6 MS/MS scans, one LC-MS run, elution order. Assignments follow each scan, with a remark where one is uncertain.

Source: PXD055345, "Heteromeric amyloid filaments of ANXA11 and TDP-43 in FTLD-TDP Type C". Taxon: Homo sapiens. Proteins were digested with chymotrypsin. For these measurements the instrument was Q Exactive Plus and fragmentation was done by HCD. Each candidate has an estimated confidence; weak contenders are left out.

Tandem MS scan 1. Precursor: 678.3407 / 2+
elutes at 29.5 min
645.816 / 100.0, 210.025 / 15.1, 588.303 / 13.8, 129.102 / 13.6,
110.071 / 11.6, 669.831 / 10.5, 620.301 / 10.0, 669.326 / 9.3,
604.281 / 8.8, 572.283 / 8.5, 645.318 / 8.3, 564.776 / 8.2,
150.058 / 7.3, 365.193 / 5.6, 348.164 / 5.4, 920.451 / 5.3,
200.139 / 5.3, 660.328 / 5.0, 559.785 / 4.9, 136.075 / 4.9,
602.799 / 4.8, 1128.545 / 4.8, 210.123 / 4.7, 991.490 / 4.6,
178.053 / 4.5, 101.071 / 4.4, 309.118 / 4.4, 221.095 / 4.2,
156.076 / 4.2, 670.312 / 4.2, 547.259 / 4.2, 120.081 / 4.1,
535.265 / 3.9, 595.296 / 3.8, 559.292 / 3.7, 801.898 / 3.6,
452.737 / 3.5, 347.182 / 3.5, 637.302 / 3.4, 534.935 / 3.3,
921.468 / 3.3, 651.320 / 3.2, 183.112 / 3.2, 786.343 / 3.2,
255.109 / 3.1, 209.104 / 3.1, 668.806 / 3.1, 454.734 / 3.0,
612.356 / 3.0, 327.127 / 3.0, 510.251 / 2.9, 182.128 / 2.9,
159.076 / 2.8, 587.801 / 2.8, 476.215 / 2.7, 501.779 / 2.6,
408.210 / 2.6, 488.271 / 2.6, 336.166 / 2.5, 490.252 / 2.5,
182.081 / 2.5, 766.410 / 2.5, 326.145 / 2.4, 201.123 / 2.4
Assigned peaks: y1+ (150.06) | y2+ (221.10) | y10+ (920.45) | y11+ (991.49) | y12+ (1128.55) | y12++ (564.78) | b3+ (365.19) | b7+ (651.32) | b2-H2O+ (210.12) | b3-H2O+ (347.18) | b3-NH3+ (348.16) | b10-NH3++ (452.74) | b11-H2O++ (501.78) | b12-H2O++ (559.29) | b12-NH3++ (559.79) | b13-NH3++ (595.30) | a1+ (101.07) | a2+ (200.14) | prec-NH3++ (669.83) | imm(H) (110.07)
Peptide call: QVHAGSAKAAVDAM, 0.90

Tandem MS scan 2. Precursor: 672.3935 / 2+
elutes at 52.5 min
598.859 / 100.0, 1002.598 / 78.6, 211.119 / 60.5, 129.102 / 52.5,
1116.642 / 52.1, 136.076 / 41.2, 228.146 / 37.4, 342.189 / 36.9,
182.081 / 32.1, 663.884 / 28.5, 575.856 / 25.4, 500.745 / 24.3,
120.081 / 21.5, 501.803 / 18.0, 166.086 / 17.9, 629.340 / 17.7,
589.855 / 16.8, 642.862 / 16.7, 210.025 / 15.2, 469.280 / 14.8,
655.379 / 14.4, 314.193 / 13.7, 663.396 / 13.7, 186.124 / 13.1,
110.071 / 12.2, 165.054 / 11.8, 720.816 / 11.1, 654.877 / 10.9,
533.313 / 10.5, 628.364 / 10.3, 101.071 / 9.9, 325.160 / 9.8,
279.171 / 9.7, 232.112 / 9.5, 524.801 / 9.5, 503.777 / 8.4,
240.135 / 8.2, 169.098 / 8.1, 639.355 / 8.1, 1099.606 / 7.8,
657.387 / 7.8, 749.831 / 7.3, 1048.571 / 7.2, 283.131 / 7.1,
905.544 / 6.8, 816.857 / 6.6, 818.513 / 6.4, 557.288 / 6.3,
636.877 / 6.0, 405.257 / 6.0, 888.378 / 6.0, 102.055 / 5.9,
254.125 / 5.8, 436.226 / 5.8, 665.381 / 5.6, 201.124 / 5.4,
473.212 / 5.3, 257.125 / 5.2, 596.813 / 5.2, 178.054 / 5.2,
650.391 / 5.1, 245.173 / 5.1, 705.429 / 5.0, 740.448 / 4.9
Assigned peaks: y1+ (166.09) | y2+ (279.17) | y5+ (705.43) | y6+ (818.51) | y7+ (905.54) | y8+ (1002.60) | y8++ (501.80) | y9+ (1116.64) | y10++ (636.88) | b2+ (228.15) | b3+ (342.19) | b6+ (639.36) | b7++ (405.26) | b8++ (469.28) | b9++ (533.31) | b10++ (589.86) | y9-NH3+ (1099.61) | y10-NH3++ (628.36) | b2-NH3+ (211.12) | b3-NH3+ (325.16) | b9-NH3++ (524.80) | a3+ (314.19) | prec-NH3++ (663.88) | internal-SL (201.12) | internal-QQ (257.13) | imm(Q) (101.07) | imm(F) (120.08)
Peptide call: ARNPSLK[Trimethyl]QQLF, 0.90

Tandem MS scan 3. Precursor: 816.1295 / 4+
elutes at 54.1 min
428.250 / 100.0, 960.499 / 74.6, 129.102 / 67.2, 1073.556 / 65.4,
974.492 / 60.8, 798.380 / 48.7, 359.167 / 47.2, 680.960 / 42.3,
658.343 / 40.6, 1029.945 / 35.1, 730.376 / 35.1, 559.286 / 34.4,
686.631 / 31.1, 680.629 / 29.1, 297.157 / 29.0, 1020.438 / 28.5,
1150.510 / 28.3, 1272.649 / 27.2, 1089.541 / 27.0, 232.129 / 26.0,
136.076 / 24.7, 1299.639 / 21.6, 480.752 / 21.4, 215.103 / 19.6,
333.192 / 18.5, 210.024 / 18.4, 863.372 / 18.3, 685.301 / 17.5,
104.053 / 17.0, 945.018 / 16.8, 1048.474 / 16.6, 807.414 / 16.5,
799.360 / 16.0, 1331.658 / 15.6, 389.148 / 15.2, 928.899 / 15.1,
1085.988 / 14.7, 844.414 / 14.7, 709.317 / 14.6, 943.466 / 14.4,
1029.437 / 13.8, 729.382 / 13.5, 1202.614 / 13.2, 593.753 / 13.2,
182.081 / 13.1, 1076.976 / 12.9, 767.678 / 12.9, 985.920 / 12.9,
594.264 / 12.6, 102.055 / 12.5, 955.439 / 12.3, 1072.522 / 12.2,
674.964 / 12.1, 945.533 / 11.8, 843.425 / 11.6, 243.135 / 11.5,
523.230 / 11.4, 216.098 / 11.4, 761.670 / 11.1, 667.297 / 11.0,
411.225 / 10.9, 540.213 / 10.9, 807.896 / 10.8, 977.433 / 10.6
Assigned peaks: y2+ (232.13) | y9+ (960.50) | y9++ (480.75) | y10+ (1089.54) | y11+ (1202.61) | b5+ (523.23) | b17++ (863.37) | b18++ (928.90) | b19++ (985.92) | b20++ (1029.44) | b20+++ (686.63) | b21++ (1085.99) | b22++ (1150.51) | y2-NH3+ (215.10) | y9-NH3+ (943.47) | y10-NH3+ (1072.52) | y12-NH3+ (1272.65) | b11-H2O+ (1048.47) | b20-H2O++ (1020.44) | b21-H2O++ (1076.98) | a1+ (102.06) | internal-DRS (359.17) | internal-IEPA (411.23) | imm(M) (104.05) | b20++ iso1 (1029.95)
Peptide call: EGQAHGADRSGKDGVMEMNSIEPAKETTTNV via the M+2 peak, 0.90

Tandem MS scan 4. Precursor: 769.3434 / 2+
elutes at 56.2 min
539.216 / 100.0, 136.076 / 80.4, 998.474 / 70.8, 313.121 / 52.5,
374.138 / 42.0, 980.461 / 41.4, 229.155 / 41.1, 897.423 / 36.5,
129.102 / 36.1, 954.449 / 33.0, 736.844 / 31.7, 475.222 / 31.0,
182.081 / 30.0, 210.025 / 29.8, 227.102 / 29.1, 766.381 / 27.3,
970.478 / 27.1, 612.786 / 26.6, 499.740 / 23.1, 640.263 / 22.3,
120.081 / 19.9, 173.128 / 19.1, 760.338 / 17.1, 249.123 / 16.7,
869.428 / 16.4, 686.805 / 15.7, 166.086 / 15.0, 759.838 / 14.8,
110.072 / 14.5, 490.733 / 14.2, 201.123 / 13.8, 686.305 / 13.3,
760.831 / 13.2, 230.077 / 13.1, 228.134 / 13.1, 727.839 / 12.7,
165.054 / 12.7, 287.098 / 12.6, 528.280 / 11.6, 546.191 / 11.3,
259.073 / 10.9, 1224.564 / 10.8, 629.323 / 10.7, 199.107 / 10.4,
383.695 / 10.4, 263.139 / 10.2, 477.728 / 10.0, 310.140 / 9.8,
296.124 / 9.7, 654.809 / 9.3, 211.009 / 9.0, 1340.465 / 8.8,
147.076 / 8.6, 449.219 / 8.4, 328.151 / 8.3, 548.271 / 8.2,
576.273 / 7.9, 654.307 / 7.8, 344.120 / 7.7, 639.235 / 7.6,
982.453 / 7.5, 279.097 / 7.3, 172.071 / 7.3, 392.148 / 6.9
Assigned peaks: y1+ (166.09) | y2+ (313.12) | y4+ (539.22) | y5+ (640.26) | b4+ (528.28) | b5+ (629.32) | b6+ (766.38) | b6++ (383.70) | b7+ (897.42) | b7++ (449.22) | b8+ (998.47) | b8++ (499.74) | b9++ (548.27) | b10+ (1224.56) | b10++ (612.79) | b11++ (686.31) | y2-CH4SO+ (249.12) | b8-H2O+ (980.46) | b8-H2O++ (490.73) | a7+ (869.43) | a8+ (970.48) | prec-CH4SO++ (736.84) | prec-H2O++ (759.84) | internal-TP (199.11) | internal-PE (227.10) | internal-TPE-H2O (310.14) | internal-TPE (328.15) | internal-PEM[Oxidation] (374.14) | imm(H) (110.07) | imm(F) (120.08) | b11++ iso1 (686.81) | prec-H2O++ iso1 (760.34)
Peptide call: ERLETHMTPEM[Oxidation]F via the M+1 peak, 0.98

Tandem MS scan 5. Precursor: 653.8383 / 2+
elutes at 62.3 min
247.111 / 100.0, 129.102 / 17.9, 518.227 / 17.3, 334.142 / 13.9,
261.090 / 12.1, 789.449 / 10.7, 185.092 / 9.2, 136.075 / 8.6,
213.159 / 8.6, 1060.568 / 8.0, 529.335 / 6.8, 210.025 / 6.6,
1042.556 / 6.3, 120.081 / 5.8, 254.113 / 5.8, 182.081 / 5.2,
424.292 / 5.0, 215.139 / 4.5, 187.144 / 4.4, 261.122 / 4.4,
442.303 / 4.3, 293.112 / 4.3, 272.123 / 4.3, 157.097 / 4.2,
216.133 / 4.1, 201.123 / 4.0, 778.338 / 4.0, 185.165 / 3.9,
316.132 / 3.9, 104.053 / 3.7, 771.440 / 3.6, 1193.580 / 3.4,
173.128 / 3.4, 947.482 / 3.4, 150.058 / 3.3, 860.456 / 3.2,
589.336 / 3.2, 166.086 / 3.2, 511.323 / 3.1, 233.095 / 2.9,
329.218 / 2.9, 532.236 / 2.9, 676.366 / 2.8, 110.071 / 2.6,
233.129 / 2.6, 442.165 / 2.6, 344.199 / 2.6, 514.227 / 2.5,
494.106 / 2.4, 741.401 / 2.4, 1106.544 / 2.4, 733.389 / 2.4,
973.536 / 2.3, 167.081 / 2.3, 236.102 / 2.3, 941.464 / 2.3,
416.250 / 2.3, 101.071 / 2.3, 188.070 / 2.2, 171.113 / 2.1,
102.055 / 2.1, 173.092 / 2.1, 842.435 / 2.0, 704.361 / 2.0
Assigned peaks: y1+ (150.06) | y2+ (247.11) | y3+ (334.14) | y5+ (518.23) | y7+ (778.34) | y10+ (1106.54) | y11+ (1193.58) | b2+ (201.12) | b3+ (329.22) | b4+ (442.30) | b5+ (529.34) | b7+ (789.45) | b9+ (973.54) | b10+ (1060.57) | y3-H2O+ (316.13) | b4-H2O+ (424.29) | b5-H2O+ (511.32) | b7-H2O+ (771.44) | b10-H2O+ (1042.56) | a2+ (173.13) | internal-SP-CO (157.10) | internal-SP-H2O (167.08) | internal-SP (185.09) | internal-SK (216.13) | internal-PY-CO (233.13) | internal-PSS-H2O (254.11) | internal-PY (261.12) | internal-PSS (272.12) | internal-SKLS (416.25) | internal-PYPSS (532.24) | imm(M) (104.05) | imm(Y) (136.08)
Peptide call: ISKLSPYPSSPM, 0.99

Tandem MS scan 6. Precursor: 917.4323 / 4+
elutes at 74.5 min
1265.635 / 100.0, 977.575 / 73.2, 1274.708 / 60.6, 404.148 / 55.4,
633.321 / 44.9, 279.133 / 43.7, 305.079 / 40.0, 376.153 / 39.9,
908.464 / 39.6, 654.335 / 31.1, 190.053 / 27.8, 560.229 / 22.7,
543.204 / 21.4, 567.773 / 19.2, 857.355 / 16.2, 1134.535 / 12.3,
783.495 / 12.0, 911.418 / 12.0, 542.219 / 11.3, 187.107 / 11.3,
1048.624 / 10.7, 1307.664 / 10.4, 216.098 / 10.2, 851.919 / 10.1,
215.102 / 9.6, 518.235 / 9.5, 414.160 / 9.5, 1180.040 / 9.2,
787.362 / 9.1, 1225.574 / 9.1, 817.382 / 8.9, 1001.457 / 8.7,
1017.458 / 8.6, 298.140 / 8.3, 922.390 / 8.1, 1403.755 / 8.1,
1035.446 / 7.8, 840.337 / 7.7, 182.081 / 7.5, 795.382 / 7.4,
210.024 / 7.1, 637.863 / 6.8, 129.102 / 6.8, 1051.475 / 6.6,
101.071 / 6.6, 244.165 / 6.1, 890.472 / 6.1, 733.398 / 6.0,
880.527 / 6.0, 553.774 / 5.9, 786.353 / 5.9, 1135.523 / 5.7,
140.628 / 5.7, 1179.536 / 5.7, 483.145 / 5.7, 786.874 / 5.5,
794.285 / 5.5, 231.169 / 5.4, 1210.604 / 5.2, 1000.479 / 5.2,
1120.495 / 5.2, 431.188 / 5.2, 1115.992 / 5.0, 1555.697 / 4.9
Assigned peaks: y2+ (244.17) | y9+ (1000.48) | y11+ (1210.60) | y12+ (1307.66) | y12++ (654.34) | b18++ (1051.48) | b19++ (1115.99) | b20++ (1180.04) | y1-H2O+ (129.10) | imm(Q) (101.07)
Peptide call: IDAQREKQDLGEEETEETQ[Deamidated]QPPLGGEEPTWPK via the M+1 peak, 0.25 / IDAQREKQ[Deamidated]DLGEEETEETQQPPLGGEEPTWPK via the M+1 peak, 0.10 / IDAQ[Deamidated]REKQDLGEEETEETQQPPLGGEEPTWPK via the M+1 peak, 0.10 / IDAQREKQDLGEEETEETQQPPLGGEEPTWPK via the M+2 peak, 0.05
Deamidation and a 13C precursor both add about 1 Da.